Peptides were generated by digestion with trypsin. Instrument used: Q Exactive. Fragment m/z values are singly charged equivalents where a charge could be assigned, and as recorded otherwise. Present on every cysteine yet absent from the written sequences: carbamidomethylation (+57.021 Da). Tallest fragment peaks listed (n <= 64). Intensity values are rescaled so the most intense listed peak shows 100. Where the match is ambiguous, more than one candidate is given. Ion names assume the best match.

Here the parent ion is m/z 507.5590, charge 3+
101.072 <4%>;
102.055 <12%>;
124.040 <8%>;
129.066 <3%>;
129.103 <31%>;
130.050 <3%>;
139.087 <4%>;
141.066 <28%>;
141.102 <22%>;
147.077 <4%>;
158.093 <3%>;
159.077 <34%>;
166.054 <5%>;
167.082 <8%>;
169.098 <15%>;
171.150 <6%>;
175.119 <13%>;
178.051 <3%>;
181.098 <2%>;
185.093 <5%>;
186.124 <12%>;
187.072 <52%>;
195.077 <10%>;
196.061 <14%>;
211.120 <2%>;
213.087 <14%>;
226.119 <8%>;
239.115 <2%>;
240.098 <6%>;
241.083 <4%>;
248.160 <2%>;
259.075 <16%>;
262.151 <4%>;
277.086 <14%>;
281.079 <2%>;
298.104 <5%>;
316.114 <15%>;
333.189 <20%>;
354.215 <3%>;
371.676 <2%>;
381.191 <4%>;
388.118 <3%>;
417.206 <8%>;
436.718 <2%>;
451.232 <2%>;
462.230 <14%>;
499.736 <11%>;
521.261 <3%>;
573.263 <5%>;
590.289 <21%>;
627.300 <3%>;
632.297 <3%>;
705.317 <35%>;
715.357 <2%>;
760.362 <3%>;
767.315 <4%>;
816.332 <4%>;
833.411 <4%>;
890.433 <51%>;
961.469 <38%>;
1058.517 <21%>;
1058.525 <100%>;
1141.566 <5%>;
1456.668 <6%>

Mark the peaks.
[(175.119, "y1 +R"), (262.151, "y2 +S"), (333.189, "y3 +A"), (462.230, "y4 +E"), (590.289, "y5 +Q"), (705.317, "y6 +D"), (833.411, "y7 +K"), (417.206, "y7 2+"), (890.433, "y8 +G"), (961.469, "y9 +A"), (1058.525, "y10 +P"), (187.072, "b2 +GE"), (316.114, "b3 +E"), (158.093, "y1-NH3"), (573.263, "y5-NH3"), (436.718, "y8-H2O 2+"), (1141.566, "y11-CH4SO"), (298.104, "b3-H2O"), (159.077, "a2"), (129.066, "AG internal"), (141.102, "PA-CO internal"), (169.098, "PA internal"), (186.124, "GK internal"), (226.119, "PAG internal"), (259.075, "EM(ox)-H2O internal"), (277.086, "EM(ox) internal"), (354.215, "PAGK internal"), (101.072, "immonium Q"), (102.055, "immonium E")]

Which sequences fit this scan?
- GEEM(ox)PAGKDQEASR - 99%